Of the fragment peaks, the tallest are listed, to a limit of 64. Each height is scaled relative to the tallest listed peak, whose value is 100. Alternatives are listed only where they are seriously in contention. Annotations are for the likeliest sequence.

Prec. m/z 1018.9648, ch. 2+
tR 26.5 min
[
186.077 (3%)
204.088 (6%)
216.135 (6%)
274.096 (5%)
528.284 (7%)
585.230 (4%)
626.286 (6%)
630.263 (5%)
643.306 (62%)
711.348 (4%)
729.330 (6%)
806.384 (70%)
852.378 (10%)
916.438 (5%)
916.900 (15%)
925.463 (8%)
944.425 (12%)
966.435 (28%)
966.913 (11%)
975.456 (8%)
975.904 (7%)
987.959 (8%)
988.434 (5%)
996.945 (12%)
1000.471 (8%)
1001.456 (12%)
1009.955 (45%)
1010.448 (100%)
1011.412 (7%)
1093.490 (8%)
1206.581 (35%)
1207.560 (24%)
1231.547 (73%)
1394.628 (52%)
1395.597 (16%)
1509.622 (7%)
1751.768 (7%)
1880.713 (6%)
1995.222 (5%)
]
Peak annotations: 806.384 [y7], 1093.490 [y10], 1394.628 [y13], 1509.622 [y14], 1751.768 [y16], 528.284 [b4], 643.306 [b5], 944.425 [b8], 1231.547 [b11], 852.378 [b15 2+], 916.900 [b16 2+], 966.435 [b17 2+], 626.286 [b5-NH3], 916.438 [a8], 1009.955 [parent-H2O 2+], 1010.448 [parent-NH3 2+]
Potential peptides: {"RELEDATETADAMNREVS": "90%"}
Formula: C80H133N25O35S
Precursor mass error: +1.7 ppm
Explained intensity: 71%
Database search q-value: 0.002
Protein: Myosin-9 (MYH9, P35579)
Measured neutral mass: 2035.915 Da
Order not fixed by the main ion series: R1-E2, L3-E4, A6-E8, T9-D11, A12-R15

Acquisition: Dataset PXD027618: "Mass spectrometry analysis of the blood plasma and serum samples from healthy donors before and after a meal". Taxonomy: Homo sapiens. The sample: material: blood serum; clinical group: healthy; extract: endogenous peptides (below 10 kDa ultrafiltrate, C18 desalted). The analysis was done without digesting the sample with a protease. Spectra were acquired on Q Exactive HF.